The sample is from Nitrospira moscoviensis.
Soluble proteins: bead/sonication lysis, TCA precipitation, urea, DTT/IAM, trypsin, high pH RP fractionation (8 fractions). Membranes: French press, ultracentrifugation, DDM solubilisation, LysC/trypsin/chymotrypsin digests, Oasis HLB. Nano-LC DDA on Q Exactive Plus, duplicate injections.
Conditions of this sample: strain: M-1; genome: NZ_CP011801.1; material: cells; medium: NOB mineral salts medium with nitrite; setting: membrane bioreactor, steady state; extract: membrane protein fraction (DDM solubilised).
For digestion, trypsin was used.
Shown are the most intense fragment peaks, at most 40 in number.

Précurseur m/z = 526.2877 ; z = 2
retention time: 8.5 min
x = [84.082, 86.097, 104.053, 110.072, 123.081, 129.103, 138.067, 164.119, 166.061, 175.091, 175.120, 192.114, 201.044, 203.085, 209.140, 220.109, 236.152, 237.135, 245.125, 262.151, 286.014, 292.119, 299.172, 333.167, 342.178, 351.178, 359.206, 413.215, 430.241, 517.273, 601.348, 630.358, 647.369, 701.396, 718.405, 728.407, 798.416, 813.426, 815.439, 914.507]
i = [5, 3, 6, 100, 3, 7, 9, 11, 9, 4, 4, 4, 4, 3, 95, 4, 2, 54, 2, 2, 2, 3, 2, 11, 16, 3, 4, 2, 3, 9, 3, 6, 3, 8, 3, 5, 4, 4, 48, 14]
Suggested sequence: HVNALSAPRS
Posterior probability: 0.99
Could also be: n/a
Modifications: none
Theoretical neutral mass: 1050.5570 Da
Protein: Small ribosomal subunit protein bS20 (rpsT, A0A0K2GK23)
Position in protein: 83-92
Protein's organism: Nitrospira moscoviensis
Observed mass: 1050.561 Da
Termini: one end was not made by the enzyme
Order taken from the database: R9-S10
Assignments: 262.151: y_2; 359.206: y_3; 430.241: y_4; 517.273: y_5; 630.358: y_6; 701.396: y_7; 815.439: y_8; 914.507: y_9; 237.135: b_2; 351.178: b_3; 245.125: y_2-NH3; 342.178: y_3-NH3; 413.215: y_4-NH3; 798.416: y_8-NH3; 333.167: b_3-H2O; 209.140: a_2; 299.172: internal NAL; 86.097: Imm-L/I; 110.072: Imm-H